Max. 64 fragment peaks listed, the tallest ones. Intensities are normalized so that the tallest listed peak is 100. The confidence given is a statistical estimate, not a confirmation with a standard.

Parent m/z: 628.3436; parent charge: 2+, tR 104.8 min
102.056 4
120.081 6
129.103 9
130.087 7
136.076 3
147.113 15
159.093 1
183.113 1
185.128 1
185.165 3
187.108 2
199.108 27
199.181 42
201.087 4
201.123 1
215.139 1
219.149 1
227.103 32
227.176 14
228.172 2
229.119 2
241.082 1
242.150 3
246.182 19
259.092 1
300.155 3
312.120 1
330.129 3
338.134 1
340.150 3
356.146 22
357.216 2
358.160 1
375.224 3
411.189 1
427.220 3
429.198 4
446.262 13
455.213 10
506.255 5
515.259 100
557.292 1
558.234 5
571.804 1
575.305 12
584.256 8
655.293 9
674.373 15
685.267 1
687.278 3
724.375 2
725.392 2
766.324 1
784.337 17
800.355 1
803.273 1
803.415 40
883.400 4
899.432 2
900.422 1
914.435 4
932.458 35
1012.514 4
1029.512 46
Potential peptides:
  LLPEEVEAEVK, 99%
Molecular formula: C56H94N12O20
Mass error: +1.5 ppm
Explained intensity: 88%
Taxon: Homo sapiens
Precursor neutral mass: 1254.673 Da
Peak annotations: 147.113 -> y1 | 246.182 -> y2 | 375.224 -> y3 | 446.262 -> y4 | 575.305 -> y5 | 674.373 -> y6 | 803.415 -> y7 | 932.458 -> y8 | 1029.512 -> y9 | 515.259 -> y9^2+ | 571.804 -> y10^2+ | 227.176 -> b2 | 129.103 -> y1-H2O | 130.087 -> y1-NH3 | 228.172 -> y2-H2O | 357.216 -> y3-H2O | 557.292 -> y5-H2O | 506.255 -> y9-H2O^2+ | 199.181 -> a2 | 199.108 -> int. PE-CO | 201.087 -> int. EA | 201.123 -> int. EV-CO | 227.103 -> int. PE | 229.119 -> int. EV | 241.082 -> int. EE-H2O | 259.092 -> int. EE | 300.155 -> int. VEA | 312.120 -> int. EAE-H2O | 330.129 -> int. EAE | 338.134 -> int. PEE-H2O | 340.150 -> int. EEV-H2O | 356.146 -> int. PEE | 358.160 -> int. EEV | 429.198 -> int. EVEA | 455.213 -> int. PEEV | 584.256 -> int. PEEVE | 655.293 -> int. PEEVEA | 102.056 -> imm(E)

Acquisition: The material is from Homo sapiens. Recorded for this sample: material: cultured cells; method: SILAC triplex (light, medium, heavy), Q Exactive HCD DDA; mixed cell types: embryonic stem cells, embryonic stem cell-derived MSC, bone marrow-derived MSC; extract: chromatin-bound protein fraction; fraction: 1. Fragmentation: HCD.